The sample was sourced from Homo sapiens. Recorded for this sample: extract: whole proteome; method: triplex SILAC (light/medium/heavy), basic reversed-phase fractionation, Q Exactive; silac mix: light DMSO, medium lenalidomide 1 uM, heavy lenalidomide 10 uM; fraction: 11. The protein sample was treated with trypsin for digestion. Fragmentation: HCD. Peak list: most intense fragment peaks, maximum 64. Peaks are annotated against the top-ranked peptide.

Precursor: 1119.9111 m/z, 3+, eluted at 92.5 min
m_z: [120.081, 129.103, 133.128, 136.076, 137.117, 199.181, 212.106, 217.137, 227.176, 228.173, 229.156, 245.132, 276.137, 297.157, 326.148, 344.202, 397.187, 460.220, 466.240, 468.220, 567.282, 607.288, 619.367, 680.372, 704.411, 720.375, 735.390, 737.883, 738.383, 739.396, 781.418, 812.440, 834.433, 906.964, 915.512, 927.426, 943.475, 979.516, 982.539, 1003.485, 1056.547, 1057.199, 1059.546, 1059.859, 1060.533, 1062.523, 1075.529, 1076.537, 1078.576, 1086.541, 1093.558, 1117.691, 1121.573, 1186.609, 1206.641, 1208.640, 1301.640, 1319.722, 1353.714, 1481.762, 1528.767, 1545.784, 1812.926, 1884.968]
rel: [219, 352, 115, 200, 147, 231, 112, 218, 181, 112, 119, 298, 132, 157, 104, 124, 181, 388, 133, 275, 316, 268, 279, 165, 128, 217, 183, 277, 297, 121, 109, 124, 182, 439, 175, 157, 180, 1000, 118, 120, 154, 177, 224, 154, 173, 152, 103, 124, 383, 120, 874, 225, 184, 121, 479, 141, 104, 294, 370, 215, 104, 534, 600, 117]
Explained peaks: y9 979.52; y10 1093.56; y16 1812.93; b14 1545.78; y11 1206.64; y16(2+) 906.96; internal PAQY 460.22; b9 1078.58; y12 1353.71; y1-H2O 129.10; y5 567.28; b2 245.13; b13(2+) 13C 738.38; b5 619.37; b13(2+) 737.88; internal PNNAA 468.22; internal PSFQF 607.29; Imm-F 120.08; a2 217.14; internal PSFQFI 720.38; y13 1481.76; Imm-Y 136.08; internal PNNA 397.19; b8 915.51; y6 680.37; internal PAQ 297.16; y4 466.24; internal FQ 276.14; b19(2+) 1076.54; b3 344.20; internal VK 228.17; internal PN 212.11; y7 781.42; internal PNN 326.15; b14-NH3 1528.77
Interpretation: MLVKFPAQYPNNAAPSFQFINPTTITSTMK (prob. 0.99)
Mods: none
Chemical formula: C154H237N37O43S2
Theoretical neutral mass: 3356.6937 Da
Organism: Homo sapiens
Neutral mass: 3356.711 Da
Order taken from the database: M1-L2, K4-F5, P6-Q8, P10-A13, P15-F17, P22-T23, S27-K30